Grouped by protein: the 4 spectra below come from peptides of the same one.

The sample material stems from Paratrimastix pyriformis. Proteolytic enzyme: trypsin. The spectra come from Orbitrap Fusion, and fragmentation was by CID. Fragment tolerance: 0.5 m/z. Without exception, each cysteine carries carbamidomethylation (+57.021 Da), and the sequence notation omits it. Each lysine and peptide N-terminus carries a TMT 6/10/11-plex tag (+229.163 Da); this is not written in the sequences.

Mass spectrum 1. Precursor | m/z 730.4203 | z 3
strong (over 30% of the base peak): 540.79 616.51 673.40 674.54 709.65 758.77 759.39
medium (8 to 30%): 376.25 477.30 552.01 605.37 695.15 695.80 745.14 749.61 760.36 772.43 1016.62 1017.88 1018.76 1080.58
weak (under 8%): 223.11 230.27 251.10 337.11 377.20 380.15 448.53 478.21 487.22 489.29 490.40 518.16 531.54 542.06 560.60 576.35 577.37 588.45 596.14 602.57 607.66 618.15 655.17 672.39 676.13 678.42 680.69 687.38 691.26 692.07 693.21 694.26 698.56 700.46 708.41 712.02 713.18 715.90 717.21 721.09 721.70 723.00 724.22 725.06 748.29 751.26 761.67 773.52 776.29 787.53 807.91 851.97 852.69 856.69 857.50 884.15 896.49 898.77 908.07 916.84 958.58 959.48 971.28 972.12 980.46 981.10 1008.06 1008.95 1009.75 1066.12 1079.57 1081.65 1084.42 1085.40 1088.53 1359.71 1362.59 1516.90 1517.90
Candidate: QEEEKEWVPVTK
Match probability: 99%
Fragment annotation:
376.25	y1+ +K
477.30	y2+ +T
576.35	y3+ +V
673.40	y4+ +P
772.43	y5+ +V
958.58	y6+ +W
723.00	y8++ +KE
787.53	y9++ +E
851.97	y10++ +E
487.22	b2+ +QE
745.14	b4+ +EE
552.01	b5++ +K
616.51	b6++ +E
709.65	b7++ +W
1516.90	b8+ +V
759.39	b8++
478.21	y2+ 13C
674.54	y4+ 13C
773.52	y5+ 13C
1517.90	b8+ 13C

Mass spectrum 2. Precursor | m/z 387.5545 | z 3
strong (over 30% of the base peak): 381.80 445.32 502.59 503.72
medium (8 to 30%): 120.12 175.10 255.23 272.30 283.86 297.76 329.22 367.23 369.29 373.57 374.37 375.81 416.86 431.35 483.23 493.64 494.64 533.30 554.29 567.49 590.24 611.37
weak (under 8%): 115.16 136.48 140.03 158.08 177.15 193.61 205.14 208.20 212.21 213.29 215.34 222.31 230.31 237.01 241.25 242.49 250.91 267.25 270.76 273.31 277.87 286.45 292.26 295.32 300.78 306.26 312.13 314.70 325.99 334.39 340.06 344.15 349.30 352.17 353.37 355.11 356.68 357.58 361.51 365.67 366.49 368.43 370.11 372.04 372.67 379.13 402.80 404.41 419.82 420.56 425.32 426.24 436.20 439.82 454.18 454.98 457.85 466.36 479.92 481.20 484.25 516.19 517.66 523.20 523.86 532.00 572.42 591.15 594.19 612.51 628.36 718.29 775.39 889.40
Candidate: RGGAGFGGPR
Match probability: 99%
Fragment annotation:
175.10	y1+ +R
272.30	y2+ +P
329.22	y3+ +G
533.30	y5+ +FG
590.24	y6+ +G
718.29	y8+ +GA
628.36	b5+
416.86	b7++ +FG
889.40	b8+ +G
445.32	b8++
493.64	b9++ +P
255.23	y2-NH3+
369.29	y4-NH3+
483.23	b3-NH3+
554.29	b4-NH3+
381.80	precursor-H2O+++
120.12	imm(F)
370.11	y4-NH3+ 13C
484.25	b3-NH3+ 13C
591.15	y6+ 13C

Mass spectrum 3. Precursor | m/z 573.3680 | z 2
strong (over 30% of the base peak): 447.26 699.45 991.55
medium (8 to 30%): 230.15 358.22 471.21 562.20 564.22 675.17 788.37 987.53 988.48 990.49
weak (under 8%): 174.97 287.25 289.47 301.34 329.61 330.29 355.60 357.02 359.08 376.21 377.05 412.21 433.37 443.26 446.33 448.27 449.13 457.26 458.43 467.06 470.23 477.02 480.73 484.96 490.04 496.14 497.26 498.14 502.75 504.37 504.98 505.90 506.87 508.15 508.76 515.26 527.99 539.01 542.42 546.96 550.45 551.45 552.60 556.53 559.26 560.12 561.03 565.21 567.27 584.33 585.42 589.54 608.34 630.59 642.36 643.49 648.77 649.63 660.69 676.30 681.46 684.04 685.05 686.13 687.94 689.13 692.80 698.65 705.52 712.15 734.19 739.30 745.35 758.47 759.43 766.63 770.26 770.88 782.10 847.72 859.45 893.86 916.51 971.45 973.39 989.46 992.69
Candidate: GAIIDAK
Match probability: 99%
Fragment annotation:
376.21	y1+ +K
447.26	y2+ +A
562.20	y3+ +D
675.17	y4+ +I
788.37	y5+ +I
859.45	y6+ +A
287.25	b1+ +G
358.22	b2+ +A
471.21	b3+ +I
584.33	b4+ +I
699.45	b5+ +D
330.29	a2+
443.26	a3+
564.22	precursor-H2O++
377.05	y1+ 13C
448.27	y2+ 13C
585.42	b4+ 13C
676.30	y4+ 13C

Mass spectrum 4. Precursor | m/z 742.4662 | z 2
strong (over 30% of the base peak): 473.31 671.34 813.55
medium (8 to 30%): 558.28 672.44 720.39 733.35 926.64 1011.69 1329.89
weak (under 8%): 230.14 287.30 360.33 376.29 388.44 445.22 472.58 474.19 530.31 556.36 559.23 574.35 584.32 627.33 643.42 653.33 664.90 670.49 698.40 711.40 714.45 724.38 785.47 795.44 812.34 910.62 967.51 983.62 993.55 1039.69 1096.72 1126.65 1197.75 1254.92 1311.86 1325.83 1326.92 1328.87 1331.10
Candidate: GTGLIAAPTPK
Match probability: 99%
Fragment annotation:
376.29	y1+ +K
473.31	y2+ +P
574.35	y3+ +T
813.55	y6+ +AAP
926.64	y7+ +I
1096.72	y9+ +GL
388.44	b2+ +GT
445.22	b3+ +G
558.28	b4+ +L
910.62	b8+
1011.69	b9+ +T
993.55	b9-H2O+
530.31	a4+
643.42	a5+
714.45	a6+
785.47	a7+
671.34	y4+ or b5+
733.35	precursor-H2O++
474.19	y2+ 13C
559.23	b4+ 13C

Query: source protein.
Small ribosomal subunit protein uS5 (PAPYR_3438, A0ABQ9YN29).

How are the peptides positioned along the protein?
RGGAGFGGPR (11-20), QEEEKEWVPVTK (44-55), GAIIDAK (144-150), GTGLIAAPTPK (192-202).

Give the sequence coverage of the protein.
Coverage = 40/270 residues = 15%.